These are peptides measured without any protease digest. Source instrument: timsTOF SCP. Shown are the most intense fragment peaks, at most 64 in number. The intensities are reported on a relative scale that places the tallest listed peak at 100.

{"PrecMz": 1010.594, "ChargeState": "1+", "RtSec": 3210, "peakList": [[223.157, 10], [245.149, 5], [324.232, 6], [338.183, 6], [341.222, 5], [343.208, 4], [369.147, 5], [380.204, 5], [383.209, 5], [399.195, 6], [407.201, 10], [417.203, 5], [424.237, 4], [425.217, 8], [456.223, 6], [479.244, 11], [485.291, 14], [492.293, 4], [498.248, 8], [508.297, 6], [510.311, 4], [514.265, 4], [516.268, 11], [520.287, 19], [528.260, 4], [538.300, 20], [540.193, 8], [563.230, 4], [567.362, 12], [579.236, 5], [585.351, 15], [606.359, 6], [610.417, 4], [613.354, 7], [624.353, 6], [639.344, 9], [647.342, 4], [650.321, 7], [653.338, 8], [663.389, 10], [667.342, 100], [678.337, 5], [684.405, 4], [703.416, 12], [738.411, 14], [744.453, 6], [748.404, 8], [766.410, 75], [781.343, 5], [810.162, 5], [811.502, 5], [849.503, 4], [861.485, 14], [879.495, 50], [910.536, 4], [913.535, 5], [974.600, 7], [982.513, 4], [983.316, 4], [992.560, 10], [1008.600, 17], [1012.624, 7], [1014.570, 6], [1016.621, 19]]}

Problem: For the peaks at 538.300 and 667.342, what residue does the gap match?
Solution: The gap comes to 129.042. The residue that fits is glutamate (E), residue mass 129.043.

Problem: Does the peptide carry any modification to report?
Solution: No, nothing to report.

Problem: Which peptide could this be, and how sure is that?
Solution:
  HLSSIEVLI (high)

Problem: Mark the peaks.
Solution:
* 667.34 = b6
* 766.41 = b7
* 879.50 = b8
* 538.30 = b5
* 520.29 = b5-H2O
* 861.49 = b8-H2O
* 738.41 = a7
* 223.16 = a2
* 407.20 = b4-H2O
* 639.34 = a6
* 425.22 = b4
* 748.40 = b7-H2O
* 338.18 = b3
* 417.20 = int. SSIE
* 510.31 = a5

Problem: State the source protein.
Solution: Probable ATP-dependent RNA helicase DDX27 (DDX27, Q96GQ7), residues 330 to 338.

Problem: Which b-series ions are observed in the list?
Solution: b3, b4, b5, b6, b7 and b8.

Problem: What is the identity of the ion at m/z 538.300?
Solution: At m/z 538.300: b5, corresponding to the first 5 residues (HLSSI), charge 1+.

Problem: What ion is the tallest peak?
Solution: Ion: b6. m/z: 667.342. Corresponds to the first 6 residues (HLSSIE), charge 1+.